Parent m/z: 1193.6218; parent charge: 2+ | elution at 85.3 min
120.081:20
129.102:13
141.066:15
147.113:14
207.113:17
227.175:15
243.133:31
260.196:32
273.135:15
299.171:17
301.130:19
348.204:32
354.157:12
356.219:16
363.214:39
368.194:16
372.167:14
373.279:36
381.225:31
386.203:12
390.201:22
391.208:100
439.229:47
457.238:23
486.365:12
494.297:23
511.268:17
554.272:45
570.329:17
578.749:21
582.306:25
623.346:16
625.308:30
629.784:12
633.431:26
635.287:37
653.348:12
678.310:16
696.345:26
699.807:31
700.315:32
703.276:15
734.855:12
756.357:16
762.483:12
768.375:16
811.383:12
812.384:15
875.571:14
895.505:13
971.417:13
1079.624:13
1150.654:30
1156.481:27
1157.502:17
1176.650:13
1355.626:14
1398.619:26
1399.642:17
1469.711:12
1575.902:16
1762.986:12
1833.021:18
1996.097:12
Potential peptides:
- (+43.01)-PLHYAADC(+57.02)GQLEILEFLLLK (confidence 90%)
PTMs: carbamylation on the N-terminus and carbamidomethylation on C8
Chemical formula: C110H172N26O31S
Monoisotopic mass: 2385.2403 Da
Error: -4.7 ppm
Organism: Homo sapiens
Precursor neutral mass: 2385.229 Da
Stretches of unproven order: L2-H3, G9-Q10
Peak annotations: F immonium (120.081), y1-H2O+ (129.102), b1+ (141.066), y1+ (147.113), int. IL (227.175), int. LE (243.133), y2+ (260.196), int. HY-CO (273.135), int. GQL (299.171), int. HY (301.130), int. LEI (356.219), a3+ (363.214), int. HYA (372.167), y3+ (373.279), int. LEF (390.201), b3+ (391.208), y4+ (486.365), b4+ (554.272), b10++ (578.749), b5+ (625.308), y5+ (633.431), b11++ (635.287), b6+ (696.345), b12++ (699.807), b13++ (756.357), y6+ (762.483), b7+ (811.383), y7+ (875.571), b8+ (971.417), b10+ (1156.481), b12+ (1398.619), y13+ (1575.902)

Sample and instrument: organism=Homo sapiens. The sample: clinical group: histologically normal; time: adult; material: monocytes; extract: basic reversed-phase peptide fractionation; method: basic reversed-phase fractionation, LTQ Orbitrap Elite; fraction: 05. Protein cleavage by trypsin. Fragmentation type: HCD.